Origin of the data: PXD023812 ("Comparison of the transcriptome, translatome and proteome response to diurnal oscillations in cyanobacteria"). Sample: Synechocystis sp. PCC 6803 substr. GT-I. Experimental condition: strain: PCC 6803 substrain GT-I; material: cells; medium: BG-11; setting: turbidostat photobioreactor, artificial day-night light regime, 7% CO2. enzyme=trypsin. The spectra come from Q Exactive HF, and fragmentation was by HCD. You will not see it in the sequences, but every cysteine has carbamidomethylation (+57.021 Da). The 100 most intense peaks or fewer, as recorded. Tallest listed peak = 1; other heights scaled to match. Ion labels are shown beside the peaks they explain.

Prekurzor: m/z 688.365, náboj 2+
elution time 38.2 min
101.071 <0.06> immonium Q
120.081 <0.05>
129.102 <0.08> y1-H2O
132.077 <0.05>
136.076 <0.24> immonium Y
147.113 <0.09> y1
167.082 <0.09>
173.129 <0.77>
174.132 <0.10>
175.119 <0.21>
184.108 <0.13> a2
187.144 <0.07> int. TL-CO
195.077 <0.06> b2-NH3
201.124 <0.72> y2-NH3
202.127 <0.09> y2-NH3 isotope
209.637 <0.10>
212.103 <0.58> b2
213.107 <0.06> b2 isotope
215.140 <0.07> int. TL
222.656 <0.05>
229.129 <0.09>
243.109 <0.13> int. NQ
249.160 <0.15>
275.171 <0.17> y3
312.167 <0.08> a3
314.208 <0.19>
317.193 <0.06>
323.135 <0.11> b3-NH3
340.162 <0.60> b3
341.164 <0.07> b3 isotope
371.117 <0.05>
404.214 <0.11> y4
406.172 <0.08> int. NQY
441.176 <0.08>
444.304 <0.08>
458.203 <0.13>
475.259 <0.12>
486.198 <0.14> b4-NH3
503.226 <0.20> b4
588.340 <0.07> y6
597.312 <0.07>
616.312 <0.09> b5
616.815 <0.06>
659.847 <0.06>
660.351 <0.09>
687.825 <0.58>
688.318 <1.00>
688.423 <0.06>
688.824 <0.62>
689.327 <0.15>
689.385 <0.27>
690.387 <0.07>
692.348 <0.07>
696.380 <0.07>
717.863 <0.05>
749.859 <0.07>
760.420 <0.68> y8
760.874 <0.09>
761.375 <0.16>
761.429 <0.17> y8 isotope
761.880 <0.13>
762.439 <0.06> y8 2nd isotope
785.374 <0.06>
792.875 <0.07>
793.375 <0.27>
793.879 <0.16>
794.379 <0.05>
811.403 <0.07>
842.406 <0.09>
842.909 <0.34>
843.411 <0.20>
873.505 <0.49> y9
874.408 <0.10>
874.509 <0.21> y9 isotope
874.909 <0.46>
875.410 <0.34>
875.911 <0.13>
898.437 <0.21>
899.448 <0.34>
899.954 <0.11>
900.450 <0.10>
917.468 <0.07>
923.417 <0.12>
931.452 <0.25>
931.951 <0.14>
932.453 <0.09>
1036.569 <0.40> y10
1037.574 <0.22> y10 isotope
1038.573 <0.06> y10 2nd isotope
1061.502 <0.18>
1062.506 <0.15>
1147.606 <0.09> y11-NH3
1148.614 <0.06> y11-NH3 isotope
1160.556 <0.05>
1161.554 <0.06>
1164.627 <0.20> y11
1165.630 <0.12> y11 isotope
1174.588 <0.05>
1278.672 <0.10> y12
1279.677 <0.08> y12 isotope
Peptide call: PNQYIATLAEGAK
Confidence: 99%
Intensity explained: 40%; Bonds covered: 9 of 12; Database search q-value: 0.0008; Source protein: DNA-directed RNA polymerase subunit alpha (rpoA, P73297); Protein positions: 123-135; Protein's organism: Synechocystis sp.; Precursor neutral mass: 1374.715 Da